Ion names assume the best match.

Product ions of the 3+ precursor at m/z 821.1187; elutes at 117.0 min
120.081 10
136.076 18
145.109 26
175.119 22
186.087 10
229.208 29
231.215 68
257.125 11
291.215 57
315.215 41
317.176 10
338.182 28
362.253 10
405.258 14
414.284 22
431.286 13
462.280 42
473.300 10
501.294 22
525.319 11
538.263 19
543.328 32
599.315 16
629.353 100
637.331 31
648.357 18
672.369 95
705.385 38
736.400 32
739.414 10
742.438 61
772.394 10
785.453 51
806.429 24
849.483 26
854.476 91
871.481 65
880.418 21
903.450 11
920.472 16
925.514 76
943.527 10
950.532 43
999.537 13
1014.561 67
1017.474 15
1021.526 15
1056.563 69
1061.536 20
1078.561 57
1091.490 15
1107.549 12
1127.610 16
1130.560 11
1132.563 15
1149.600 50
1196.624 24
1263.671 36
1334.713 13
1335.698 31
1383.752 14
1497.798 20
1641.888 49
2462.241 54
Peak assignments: {"y1": 175.119, "y2": 338.182, "y4": 538.263, "y5": 637.331, "y6": 736.400, "y7": 849.483, "y8": 950.532, "y11": 1263.671, "y12": 1334.713, "b2": 315.215, "b3": 414.284, "b4": 543.328, "b5": 672.369, "b6": 785.453, "b8": 943.527, "b9": 1014.561, "b13": 1383.752, "b4-H2O": 525.319, "b7-H2O": 854.476, "b8-H2O": 925.514, "internal-ANA": 257.125, "imm(Y)": 136.076, "intact tag": 145.109}
Peptide matches: {"[iTRAQ4plex]-VAVEEISAAIANAQTLVVAEYR": "99%"}
Modifications: an iTRAQ 4-plex tag on the N-terminus; Matched intensity: 41%; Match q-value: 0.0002; Source protein: Large ribosomal subunit protein uL10 (rplJ, Q5F5R3); Taxon: Neisseria gonorrhoeae; Residues the ladder does not order: V1-A2, S7-A8, N12-A13, A19-E20
Apparently also in the isolation window: [iTRAQ4plex]-AVWQLEQGASVAGTNTGWGNK[iTRAQ4plex], 3+, precursor 821.43. Ions: y1 291.215, y2 405.258, y3 462.280, b3 501.294, b4 629.353, y4 648.357, y5 705.385, b5 742.438, y6 806.429, b6 871.481, y7 920.472, b7 999.537, y8 1021.526, b8 1056.563

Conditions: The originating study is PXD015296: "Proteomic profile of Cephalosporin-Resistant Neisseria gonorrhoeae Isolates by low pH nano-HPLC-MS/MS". Sample: Neisseria gonorrhoeae. Experimental condition: material: cells; medium: GC agar; time: 20 h growth; extract: whole-cell lysate, tryptic peptides; itraq channels: reference strain ATCC 49226 (114) and three cephalosporin-resistant clinical isolates (115, 116, 117). Digestion: trypsin. Source instrument: Q Exactive.